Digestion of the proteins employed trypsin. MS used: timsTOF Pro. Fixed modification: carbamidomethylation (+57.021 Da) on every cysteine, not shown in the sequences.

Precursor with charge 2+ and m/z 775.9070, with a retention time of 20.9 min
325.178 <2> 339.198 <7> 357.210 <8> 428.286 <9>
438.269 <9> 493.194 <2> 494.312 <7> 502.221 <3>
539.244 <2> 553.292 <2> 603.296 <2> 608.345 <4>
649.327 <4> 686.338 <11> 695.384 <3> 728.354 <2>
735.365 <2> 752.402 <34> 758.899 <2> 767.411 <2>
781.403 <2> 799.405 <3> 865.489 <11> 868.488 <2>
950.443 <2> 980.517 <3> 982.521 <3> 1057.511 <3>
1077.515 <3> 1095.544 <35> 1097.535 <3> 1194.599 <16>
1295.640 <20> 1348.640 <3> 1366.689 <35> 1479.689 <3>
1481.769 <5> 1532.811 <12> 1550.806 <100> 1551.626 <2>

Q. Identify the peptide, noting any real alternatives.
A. {"ALATVDDIGSNPHLK": 0.99}

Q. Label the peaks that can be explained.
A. 1550.806 = precursor, 1095.544 = y10, 1366.689 = y13, 752.402 = y7, 1295.640 = y12, 1194.599 = y11, 865.489 = y8, 686.338 = b7, 438.269 = b5-H2O, 357.210 = b4, 339.198 = b4-H2O, 494.312 = y4, 608.345 = y5, 1077.515 = y10-H2O, 695.384 = y6, 1057.511 = b11, 980.517 = y9, 799.405 = b8, 767.411 = precursor-NH3(2+), 735.365 = y7-NH3, 781.403 = b8-H2O, 553.292 = b6-H2O

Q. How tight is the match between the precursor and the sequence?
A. Error -6.8 ppm vs. calculated m/z 775.9123.

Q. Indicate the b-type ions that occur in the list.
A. b4, b7, b8 and b11.